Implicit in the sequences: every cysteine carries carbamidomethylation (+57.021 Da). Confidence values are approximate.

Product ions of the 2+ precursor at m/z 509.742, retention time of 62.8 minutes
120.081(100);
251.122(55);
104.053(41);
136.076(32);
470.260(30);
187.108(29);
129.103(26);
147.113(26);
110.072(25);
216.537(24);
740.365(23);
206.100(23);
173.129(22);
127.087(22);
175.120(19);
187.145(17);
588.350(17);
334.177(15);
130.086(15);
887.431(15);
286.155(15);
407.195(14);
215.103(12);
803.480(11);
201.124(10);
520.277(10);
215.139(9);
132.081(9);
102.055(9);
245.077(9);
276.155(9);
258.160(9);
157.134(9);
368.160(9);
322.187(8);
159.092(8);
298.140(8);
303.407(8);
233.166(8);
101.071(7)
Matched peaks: 120.081 (imm F) | 251.122 (a2) | 104.053 (imm M) | 136.076 (imm Y) | 129.103 (y1-H2O) | 147.113 (y1) | 740.365 (y6) | 334.177 (internal GYL) | 130.086 (y1-NH3) | 887.431 (y7) | 407.195 (y3) | 520.277 (y4) | 102.055 (imm E) | 276.155 (y2) | 368.160 (internal FGY)
Possible peptides:
1. MFGYLMEK (prob. 0.99)
Modified residues: none | Formula: C47H71N9O12S2 | Theoretical neutral mass: 1017.4664 Da | Intensity explained: 52% | Cleavages seen: 6 of 7 | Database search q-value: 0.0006 | Precursor neutral mass: 1017.469 Da | Order taken from the database: G3-Y4

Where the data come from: The proteins had been digested by trypsin. Frag. method: HCD.